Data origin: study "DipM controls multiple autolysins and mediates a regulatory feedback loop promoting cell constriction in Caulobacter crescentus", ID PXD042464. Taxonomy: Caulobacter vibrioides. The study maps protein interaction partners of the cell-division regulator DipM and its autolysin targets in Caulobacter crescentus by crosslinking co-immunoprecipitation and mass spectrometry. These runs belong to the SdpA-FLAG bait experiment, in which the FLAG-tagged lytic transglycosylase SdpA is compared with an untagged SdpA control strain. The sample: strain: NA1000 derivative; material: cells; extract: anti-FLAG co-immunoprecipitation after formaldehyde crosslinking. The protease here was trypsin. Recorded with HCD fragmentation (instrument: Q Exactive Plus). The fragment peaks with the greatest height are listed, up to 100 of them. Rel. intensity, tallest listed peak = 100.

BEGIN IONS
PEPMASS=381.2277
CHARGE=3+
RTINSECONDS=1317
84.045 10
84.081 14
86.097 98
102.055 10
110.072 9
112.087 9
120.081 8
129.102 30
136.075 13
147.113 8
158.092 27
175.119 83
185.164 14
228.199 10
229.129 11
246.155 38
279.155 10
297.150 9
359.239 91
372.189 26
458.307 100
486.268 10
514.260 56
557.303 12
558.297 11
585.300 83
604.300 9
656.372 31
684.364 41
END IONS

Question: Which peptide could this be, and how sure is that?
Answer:
* LRDEAVVLAR | almost certain

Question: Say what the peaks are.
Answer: 84.05 E-H2O immonium, 86.10 L/I immonium, 102.06 E immonium, 112.09 R-NH3 immonium, 158.09 y1-NH3+, 175.12 y1+, 229.13 y2-NH3+, 246.16 y2+, 359.24 y3+, 458.31 y4+, 486.27 a4+, 514.26 b4+, 557.30 a5+, 585.30 b5+, 656.37 a6+, 684.36 b6+

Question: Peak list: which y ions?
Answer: y1, y2, y3 and y4.